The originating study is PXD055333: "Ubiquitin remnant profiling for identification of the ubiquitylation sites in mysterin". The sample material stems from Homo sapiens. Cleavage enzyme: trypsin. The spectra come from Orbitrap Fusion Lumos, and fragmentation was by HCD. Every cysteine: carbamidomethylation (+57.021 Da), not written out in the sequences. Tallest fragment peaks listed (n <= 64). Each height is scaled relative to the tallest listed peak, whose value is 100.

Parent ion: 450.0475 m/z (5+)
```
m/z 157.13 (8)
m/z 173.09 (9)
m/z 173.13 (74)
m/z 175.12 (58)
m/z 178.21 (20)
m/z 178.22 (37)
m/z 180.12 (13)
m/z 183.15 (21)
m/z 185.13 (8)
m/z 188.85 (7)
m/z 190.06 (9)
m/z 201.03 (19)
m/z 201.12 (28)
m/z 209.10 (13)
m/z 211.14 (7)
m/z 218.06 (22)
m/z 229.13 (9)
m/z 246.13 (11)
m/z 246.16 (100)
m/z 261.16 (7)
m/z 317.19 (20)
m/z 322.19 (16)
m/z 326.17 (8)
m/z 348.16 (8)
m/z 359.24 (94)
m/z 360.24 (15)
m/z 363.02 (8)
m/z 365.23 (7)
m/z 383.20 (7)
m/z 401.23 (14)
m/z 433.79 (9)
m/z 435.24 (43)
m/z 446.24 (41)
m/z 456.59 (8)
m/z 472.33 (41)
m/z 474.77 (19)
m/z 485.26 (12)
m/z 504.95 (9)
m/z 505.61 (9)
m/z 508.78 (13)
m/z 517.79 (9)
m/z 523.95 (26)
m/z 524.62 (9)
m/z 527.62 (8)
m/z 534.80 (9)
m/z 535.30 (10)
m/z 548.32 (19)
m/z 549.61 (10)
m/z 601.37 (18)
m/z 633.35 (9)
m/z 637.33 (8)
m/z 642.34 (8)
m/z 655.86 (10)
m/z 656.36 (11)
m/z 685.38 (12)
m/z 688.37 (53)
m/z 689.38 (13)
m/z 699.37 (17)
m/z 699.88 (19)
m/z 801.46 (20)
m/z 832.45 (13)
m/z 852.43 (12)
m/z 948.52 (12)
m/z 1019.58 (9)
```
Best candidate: LAHALLHTQTK[GG]EGMELLAR (probable, 90%)
Mods: a diglycine remnant of ubiquitin on K11
Backbone bonds with an ion: 8 of 18
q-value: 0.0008
Measured neutral mass: 2245.201 Da
Stretches of unproven order: L1-A2, A4-G13
Ions assigned: 157.13 a2, 175.12 y1, 180.12 y3²⁺, 185.13 b2, 229.13 y2-NH3, 246.16 y2, 322.19 b3, 359.24 y3, 472.33 y4, 505.61 b13³⁺, 534.80 b10-H2O²⁺, 535.30 b10-NH3²⁺, 601.37 y5, 642.34 y16³⁺, 655.86 b11-H2O²⁺, 656.36 b11-NH3²⁺